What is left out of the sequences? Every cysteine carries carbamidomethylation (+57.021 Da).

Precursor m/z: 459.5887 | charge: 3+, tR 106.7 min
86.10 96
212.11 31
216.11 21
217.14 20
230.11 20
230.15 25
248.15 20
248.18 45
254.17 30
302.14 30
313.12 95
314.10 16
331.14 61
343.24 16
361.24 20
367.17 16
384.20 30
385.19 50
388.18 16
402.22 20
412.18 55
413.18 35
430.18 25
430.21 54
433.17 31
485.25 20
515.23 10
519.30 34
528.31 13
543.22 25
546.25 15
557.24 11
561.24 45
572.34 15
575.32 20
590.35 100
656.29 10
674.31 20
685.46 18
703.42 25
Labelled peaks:
mz,ion
361.24,y3+
519.30,y5+
590.35,y6+
703.42,y7+
216.11,b2+
331.14,b3+
430.21,b4+
561.24,b5+
674.31,b6+
230.15,y2-H2O+
343.24,y3-H2O+
572.34,y6-H2O+
313.12,b3-H2O+
314.10,b3-NH3+
412.18,b4-H2O+
413.18,b4-NH3+
543.22,b5-H2O+
656.29,b6-H2O+
212.11,int. AGT-H2O
230.11,int. AGT
433.17,int. SDVM
Putative peptide: QSDVMIIAGTLTK - firm
Modifications: none | Elemental formula: C59H105N15O20S | Theoretical neutral mass: 1375.7381 Da | Mass error: +4.5 ppm | Explained intensity: 60% | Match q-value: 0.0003 | Source protein: NADH-quinone oxidoreductase subunit B (nuoB, O25851) | Position in protein: 60-72 | Neutral mass: 1375.744 Da

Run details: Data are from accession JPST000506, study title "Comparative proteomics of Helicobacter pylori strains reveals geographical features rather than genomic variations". Conditions of this sample: organism: Helicobacter pylori. Protein cleavage by trypsin.